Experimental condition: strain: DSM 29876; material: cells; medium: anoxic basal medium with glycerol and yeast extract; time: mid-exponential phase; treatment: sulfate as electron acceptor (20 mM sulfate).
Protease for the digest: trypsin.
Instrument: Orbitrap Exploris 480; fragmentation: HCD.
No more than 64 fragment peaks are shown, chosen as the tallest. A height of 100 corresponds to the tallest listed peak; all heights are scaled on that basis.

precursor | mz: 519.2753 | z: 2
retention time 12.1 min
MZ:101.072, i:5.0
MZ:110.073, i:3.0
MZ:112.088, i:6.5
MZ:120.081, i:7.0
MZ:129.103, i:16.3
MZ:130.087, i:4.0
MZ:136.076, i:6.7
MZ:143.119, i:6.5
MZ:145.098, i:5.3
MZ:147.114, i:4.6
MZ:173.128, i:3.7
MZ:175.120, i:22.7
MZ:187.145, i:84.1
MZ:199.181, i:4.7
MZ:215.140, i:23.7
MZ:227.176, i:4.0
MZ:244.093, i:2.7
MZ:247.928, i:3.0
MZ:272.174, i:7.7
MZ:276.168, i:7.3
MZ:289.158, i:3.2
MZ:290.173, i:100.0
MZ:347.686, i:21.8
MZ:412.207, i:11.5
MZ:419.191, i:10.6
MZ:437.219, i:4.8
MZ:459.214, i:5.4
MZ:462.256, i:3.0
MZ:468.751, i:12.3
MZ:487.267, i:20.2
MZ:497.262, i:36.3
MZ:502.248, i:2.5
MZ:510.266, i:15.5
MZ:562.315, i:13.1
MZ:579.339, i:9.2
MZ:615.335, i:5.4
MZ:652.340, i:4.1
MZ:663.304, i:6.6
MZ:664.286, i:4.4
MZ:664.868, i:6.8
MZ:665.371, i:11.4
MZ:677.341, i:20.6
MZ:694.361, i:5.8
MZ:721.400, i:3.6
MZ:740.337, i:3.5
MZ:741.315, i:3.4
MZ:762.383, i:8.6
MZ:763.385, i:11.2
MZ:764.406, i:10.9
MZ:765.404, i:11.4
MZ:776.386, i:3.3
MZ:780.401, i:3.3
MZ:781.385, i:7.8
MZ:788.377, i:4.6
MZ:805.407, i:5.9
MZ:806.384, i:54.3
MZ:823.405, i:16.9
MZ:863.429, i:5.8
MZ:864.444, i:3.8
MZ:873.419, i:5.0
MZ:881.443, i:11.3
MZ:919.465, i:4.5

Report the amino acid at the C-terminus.
It is arginine (R).

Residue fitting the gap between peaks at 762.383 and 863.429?
Peak-to-peak difference 101.046; matches threonine (T), residue mass 101.048.

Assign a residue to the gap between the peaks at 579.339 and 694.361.
That is a gap of 115.022, so it matches aspartate (D) (residue mass 115.027).

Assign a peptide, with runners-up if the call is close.
TLEDFRTR
Probability correct: 99%

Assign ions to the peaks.
112.088 [immonium R-17] | 120.081 [immonium F] | 175.120 [y1] | 187.145 [a2] | 215.140 [b2] | 276.168 [y2] | 290.173 [y4(2+)] | 347.686 [y5(2+)] | 412.207 [y6(2+)] | 459.214 [b4] | 468.751 [y7(2+)] | 510.266 [prec-18(2+)] | 562.315 [y4-17] | 579.339 [y4] | 677.341 [y5-17] | 694.361 [y5] | 762.383 [b6] | 806.384 [y6-17] | 823.405 [y6] | 863.429 [b7] | 919.465 [y7-17]

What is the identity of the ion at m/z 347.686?
The annotation at m/z 347.686 is y5(2+), which stands for the last 5 residues (DFRTR), charge 2+.

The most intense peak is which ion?
Peak at m/z 290.173, assigned y4(2+): the last 4 residues (FRTR), charge 2+.